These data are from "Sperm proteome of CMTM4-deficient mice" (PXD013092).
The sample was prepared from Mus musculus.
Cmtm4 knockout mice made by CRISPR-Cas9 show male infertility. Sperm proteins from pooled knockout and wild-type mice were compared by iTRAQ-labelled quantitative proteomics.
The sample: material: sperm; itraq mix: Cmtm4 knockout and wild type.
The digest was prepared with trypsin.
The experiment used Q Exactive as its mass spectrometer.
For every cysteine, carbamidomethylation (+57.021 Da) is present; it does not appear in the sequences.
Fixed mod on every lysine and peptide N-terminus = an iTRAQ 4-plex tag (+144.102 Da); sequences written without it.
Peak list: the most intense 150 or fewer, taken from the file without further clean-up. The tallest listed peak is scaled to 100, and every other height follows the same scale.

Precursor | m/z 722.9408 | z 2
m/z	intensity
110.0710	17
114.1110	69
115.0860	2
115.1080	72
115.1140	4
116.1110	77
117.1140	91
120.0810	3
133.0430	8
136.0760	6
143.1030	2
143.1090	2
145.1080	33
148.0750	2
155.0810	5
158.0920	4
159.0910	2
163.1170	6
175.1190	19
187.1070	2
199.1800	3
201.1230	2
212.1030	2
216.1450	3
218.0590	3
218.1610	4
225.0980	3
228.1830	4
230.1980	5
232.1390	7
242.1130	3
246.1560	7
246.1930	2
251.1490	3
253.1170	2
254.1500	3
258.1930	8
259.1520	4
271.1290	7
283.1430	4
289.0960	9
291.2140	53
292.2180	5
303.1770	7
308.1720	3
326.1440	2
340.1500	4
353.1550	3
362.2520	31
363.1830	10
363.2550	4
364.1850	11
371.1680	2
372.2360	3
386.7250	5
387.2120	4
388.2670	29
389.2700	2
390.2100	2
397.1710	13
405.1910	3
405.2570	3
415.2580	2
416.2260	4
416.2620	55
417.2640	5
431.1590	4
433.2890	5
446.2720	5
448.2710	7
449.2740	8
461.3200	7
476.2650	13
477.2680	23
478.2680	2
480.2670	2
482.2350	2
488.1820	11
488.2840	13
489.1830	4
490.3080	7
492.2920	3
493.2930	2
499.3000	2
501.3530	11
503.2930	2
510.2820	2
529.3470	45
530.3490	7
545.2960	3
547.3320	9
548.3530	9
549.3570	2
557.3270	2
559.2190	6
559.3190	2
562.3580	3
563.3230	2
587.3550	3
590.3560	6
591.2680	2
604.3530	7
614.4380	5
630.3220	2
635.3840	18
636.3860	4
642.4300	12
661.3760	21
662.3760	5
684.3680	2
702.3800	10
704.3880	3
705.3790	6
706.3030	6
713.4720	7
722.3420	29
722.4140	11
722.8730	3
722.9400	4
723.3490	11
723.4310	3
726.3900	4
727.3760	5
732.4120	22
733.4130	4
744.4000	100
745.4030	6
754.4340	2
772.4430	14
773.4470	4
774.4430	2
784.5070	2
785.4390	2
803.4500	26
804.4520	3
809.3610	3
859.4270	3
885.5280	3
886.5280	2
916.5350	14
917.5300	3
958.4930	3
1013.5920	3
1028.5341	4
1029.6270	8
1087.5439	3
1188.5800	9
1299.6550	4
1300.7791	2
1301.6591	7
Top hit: TGLLIAAGGGGAAK
How sure: 99%
Not ruled out: none
Mass error: +1.2 ppm
Backbone bonds with an ion: 13 of 13
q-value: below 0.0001
What each peak is: reporter ion at 114.1110; reporter ion at 115.1080; reporter ion at 115.1140; reporter ion at 116.1110; reporter ion at 117.1140; intact tag at 145.1080; a_1 at 218.1610; b_1 at 246.1560; y_1 at 291.2140; y_1 iso1 at 292.2180; b_2 at 303.1770; y_2 at 362.2520; y_2 iso1 at 363.2550; a_3 at 388.2670; a_3 iso1 at 389.2700; b_3 at 416.2620; b_3 iso1 at 417.2640; y_3 at 433.2890; y_4 at 490.3080; a_4 at 501.3530; b_4 at 529.3470; b_4 iso1 at 530.3490; y_5 at 547.3320; y_6 at 604.3530; a_5 at 614.4380; b_5 at 642.4300; y_7 at 661.3760; y_7 iso1 at 662.3760; b_6 at 713.4720; prec++ at 722.9400; y_8 at 732.4120; y_8 iso1 at 733.4130; b_7 at 784.5070; y_9 at 803.4500; y_9 iso1 at 804.4520; y_10 at 916.5350; y_10 iso1 at 917.5300; y_11 at 1029.6270